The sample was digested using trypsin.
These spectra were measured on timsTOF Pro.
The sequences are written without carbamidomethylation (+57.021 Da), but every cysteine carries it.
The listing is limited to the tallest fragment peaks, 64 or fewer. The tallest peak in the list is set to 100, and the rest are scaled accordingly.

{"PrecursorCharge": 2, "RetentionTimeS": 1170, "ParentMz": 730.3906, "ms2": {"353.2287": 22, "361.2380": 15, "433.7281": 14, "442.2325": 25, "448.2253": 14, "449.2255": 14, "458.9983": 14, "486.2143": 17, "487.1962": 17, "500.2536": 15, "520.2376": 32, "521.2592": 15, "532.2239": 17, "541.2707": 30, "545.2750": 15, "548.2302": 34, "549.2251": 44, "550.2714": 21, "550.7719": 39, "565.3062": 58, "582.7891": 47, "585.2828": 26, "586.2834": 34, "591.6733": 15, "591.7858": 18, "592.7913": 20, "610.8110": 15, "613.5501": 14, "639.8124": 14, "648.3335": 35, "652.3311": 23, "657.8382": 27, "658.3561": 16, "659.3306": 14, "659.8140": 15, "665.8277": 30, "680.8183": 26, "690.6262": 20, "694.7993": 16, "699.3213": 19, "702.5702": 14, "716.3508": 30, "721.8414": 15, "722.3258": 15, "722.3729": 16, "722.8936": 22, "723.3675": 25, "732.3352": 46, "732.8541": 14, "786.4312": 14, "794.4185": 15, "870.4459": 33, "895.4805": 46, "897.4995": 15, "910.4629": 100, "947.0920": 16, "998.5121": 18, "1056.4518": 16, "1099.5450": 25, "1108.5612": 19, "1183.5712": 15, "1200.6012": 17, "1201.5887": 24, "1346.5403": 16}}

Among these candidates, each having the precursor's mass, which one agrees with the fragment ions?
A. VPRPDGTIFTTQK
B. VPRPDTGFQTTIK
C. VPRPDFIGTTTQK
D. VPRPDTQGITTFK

Answer B: VPRPDTGFQTTIK.

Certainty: 99%
Fragment matches: 353.2287 [b_3], 361.2380 [y_3], 541.2707 [b_10-H2O²⁺], 545.2750 [y_10-H2O²⁺], 550.2714 [b_10²⁺], 565.3062 [b_5], 591.7858 [b_11-H2O²⁺], 648.3335 [b_6-H2O], 723.3675 [b_7], 870.4459 [b_8], 895.4805 [y_8], 998.5121 [b_9], 1099.5450 [b_10], 1183.5712 [b_11-NH3], 1200.6012 [b_11]